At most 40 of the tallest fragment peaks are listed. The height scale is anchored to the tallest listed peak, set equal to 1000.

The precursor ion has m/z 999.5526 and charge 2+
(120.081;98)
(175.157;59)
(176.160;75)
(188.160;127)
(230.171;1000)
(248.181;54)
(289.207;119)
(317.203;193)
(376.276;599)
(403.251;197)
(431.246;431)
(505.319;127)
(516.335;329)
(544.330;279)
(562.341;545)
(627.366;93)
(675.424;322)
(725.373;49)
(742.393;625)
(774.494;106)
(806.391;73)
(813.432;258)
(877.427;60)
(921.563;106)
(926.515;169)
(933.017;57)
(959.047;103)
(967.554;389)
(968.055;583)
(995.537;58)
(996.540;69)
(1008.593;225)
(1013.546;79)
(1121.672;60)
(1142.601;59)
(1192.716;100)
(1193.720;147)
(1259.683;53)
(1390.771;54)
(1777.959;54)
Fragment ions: 120.081 imm(F) | 230.171 whole tag | 289.207 a1 | 317.203 b1 | 376.276 y1 | 403.251 a2 | 431.246 b2 | 505.319 y2 | 516.335 a3 | 544.330 b3 | 562.341 y3 | 627.366 b4-CH4SO | 675.424 y4 | 742.393 b5-CH4SO | 774.494 y5 | 806.391 b5 | 813.432 b6-CH4SO | 877.427 b6 | 921.563 y6 | 926.515 b7-CH4SO | 967.554 prec-CH4SO++ | 968.055 prec-CH4SO++ iso1 | 1008.593 y7 | 1013.546 b8-CH4SO | 1121.672 y8 | 1192.716 y9 | 1193.720 y9 iso1 | 1259.683 b10-CH4SO | 1390.771 y11-CH4SO
First choice: [TMT6plex]-SNLM[Oxidation]DAISFVLGEK[TMT6plex]
Confidence: very high
Competing matches: n/a
Modifications: a TMT 6/10/11-plex tag on the N-terminus, oxidation on M4 and a TMT 6/10/11-plex tag on K14
Calculated monoisotopic mass: 1997.0909 Da
Explained intensity: 91%
Cleavages seen: 12 of 13
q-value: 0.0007
Source protein: Structural maintenance of chromosomes protein 1A (Smc1a, Q9CU62)
Order taken from the database: M4-D5

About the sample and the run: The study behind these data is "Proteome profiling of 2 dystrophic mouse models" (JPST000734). Sample source (organism): Mus musculus. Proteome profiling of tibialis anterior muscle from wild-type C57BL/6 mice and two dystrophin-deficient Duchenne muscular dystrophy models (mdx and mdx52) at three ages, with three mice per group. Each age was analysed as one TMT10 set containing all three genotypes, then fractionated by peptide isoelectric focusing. Recorded for this sample: strain: C57BL/6 background; material: tibialis anterior muscle; health: mixed: healthy and Duchenne muscular dystrophy models; multiplexed genotypes: wild type, mdx, mdx52 (3 mice each); fraction: IEF fraction 42. The protease here was trypsin. Instrument: Q Exactive (fragmentation by HCD).